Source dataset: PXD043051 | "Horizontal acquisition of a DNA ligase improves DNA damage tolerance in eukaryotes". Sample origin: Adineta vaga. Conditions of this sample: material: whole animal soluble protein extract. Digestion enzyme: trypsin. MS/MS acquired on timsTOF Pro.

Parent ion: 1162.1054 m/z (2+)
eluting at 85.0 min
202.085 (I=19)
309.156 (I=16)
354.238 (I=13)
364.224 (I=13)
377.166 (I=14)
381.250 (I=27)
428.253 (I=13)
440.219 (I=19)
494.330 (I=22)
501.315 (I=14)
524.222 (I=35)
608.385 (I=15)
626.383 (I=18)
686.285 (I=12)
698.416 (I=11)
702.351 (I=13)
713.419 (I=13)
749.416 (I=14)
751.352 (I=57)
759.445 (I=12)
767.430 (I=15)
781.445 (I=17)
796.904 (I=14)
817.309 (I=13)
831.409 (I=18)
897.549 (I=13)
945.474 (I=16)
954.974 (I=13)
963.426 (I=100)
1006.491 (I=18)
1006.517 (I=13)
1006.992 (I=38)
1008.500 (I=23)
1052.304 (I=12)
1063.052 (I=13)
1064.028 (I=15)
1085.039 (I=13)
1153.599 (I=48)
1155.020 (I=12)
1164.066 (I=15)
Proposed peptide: VVLSLNSAISTFKPDVQDMMK
Certainty: 0.90
PTMs: none; Elemental formula: C102H171N25O32S2; Calculated mass: 2322.1963 Da; Precursor mass error: -0.0 ppm; Explained intensity: 58%; Order not shown by the fragments: S4-N6, A8-I9, S10-K13, P14-D15, V16-Q17, D18-K21
Fragment ions: 381.250 is b4-18, 428.253 is internal-LSLN, 494.330 is b5-18, 524.222 is y4, 608.385 is b6-18, 626.383 is b6, 686.285 is internal-PDVQDM, 713.419 is b7, 751.352 is y6, 767.430 is b8-17, 796.904 is y14-18^2, 897.549 is b9, 963.426 is y8, 1006.491 is y18^2, 1006.992 is y18^2 isotope, 1063.052 is y19^2, 1153.599 is p-17^2